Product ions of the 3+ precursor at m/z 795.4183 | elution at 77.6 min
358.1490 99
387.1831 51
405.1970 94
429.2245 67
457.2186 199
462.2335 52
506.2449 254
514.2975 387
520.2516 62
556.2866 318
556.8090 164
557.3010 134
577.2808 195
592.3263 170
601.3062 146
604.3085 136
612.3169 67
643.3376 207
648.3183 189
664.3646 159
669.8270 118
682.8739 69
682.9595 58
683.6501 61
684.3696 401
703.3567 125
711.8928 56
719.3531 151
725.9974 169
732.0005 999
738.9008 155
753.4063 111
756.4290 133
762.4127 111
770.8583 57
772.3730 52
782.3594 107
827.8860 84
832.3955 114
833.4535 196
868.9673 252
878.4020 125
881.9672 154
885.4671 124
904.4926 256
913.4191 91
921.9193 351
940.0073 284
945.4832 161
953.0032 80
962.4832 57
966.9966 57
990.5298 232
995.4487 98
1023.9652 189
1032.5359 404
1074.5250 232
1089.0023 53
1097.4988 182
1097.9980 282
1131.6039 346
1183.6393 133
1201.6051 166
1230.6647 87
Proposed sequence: FGVSAAAPVAVAAAPAATAAAAATEEK - 0.90
Formula: C105H170N28O35 | Monoisotopic mass: 2383.2383 Da | Intensity explained: 21% | Bond coverage: 9 of 26 | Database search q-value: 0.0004 | Neutral mass: 2383.233 Da | Order not fixed by the main ion series: F1-A5, P8-A14, P15-A17, T18-A20, E25-K27
Assigned peaks:
358.1490 99 ?
387.1831 51 y_3-H2O
405.1970 94 y_3
429.2245 67 ?
457.2186 199 ?
462.2335 52 b_5
506.2449 254 y_4
514.2975 387 ?
520.2516 62 ?
556.2866 318 ?
556.8090 164 ?
557.3010 134 ?
577.2808 195 y_5
592.3263 170 ?
601.3062 146 y_13++
604.3085 136 b_7
612.3169 67 ?
643.3376 207 ?
648.3183 189 y_6
664.3646 159 ?
669.8270 118 ?
682.8739 69 ?
682.9595 58 ?
683.6501 61 ?
684.3696 401 ?
703.3567 125 ?
711.8928 56 ?
719.3531 151 y_7
725.9974 169 ?
732.0005 999 ?
738.9008 155 ?
753.4063 111 ?
756.4290 133 ?
762.4127 111 ?
770.8583 57 ?
772.3730 52 y_8-H2O
782.3594 107 ?
827.8860 84 ?
832.3955 114 ?
833.4535 196 ?
868.9673 252 ?
878.4020 125 ?
881.9672 154 y_20-H2O++
885.4671 124 ?
904.4926 256 ?
913.4191 91 ?
921.9193 351 ?
940.0073 284 ?
945.4832 161 ?
953.0032 80 y_22-H2O++
962.4832 57 y_10
966.9966 57 ?
990.5298 232 ?
995.4487 98 ?
1023.9652 189 ?
1032.5359 404 y_24-NH3++
1074.5250 232 ?
1089.0023 53 ?
1097.4988 182 ?
1097.9980 282 ?
1131.6039 346 ?
1183.6393 133 b_14
1201.6051 166 y_13
1230.6647 87 ?

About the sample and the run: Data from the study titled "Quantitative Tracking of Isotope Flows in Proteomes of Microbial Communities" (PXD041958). The sample: organism: acid mine drainage microbial community; material: biofilm; time: time point 0; setting: laboratory bioreactor, 40 °C, aerobic. The protease here was trypsin. The instrument in this experiment was LTQ Orbitrap Velos; ions were fragmented by CID.